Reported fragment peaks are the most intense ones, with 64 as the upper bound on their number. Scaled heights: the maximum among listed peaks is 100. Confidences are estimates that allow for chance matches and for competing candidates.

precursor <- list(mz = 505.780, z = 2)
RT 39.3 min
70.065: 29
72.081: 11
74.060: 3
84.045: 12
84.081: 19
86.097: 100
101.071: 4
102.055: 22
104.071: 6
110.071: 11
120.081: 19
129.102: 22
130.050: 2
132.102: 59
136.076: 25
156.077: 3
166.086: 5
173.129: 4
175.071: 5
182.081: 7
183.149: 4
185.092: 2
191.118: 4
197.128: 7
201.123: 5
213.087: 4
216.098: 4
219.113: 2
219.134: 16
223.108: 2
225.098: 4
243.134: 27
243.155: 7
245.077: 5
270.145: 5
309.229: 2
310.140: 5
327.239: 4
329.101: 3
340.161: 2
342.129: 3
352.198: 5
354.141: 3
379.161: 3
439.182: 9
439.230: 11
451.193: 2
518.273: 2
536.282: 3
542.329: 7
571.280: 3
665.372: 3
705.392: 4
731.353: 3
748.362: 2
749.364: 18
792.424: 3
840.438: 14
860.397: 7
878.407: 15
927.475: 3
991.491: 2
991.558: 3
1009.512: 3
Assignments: [(72.081, "imm(V)"), (84.045, "imm(Q-NH3)"), (84.081, "imm(K-NH3)"), (86.097, "imm(L/I)"), (101.071, "imm(Q)"), (132.102, "y1"), (136.076, "imm(Y)"), (201.123, "y2-H2O"), (219.134, "y2"), (309.229, "b3-H2O"), (327.239, "b3"), (379.161, "internal SQY"), (542.329, "b5"), (705.392, "b6"), (792.424, "b7")]
Top candidate: KVVSQYSSL - 0.99
PTMs: none
Bond coverage: 5 of 8
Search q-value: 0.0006
Protein: T-complex protein 1 subunit delta (CCT4, P50991)
Location: 174-182
Species: Homo sapiens
Observed mass: 1009.545 Da
Residues whose order the peaks leave open: K1-V3, S4-Q5

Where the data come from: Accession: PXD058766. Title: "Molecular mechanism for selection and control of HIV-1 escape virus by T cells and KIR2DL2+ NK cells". Organisms in this study: Homo sapiens and Human immunodeficiency virus 1. Sample conditions: strain: CD4.221-C*12:02; material: B lymphoblastoid cells; treatment: HIV-1 NL4-3 PolV472A infection; genotype: virus Pol V472A mutant; time: 3 days post infection; extract: HLA class I peptides (W6/32 immunoprecipitation); fraction: odd fraction pool. Take into account that no protease digestion was applied to these peptides. Run on Q Exactive HF.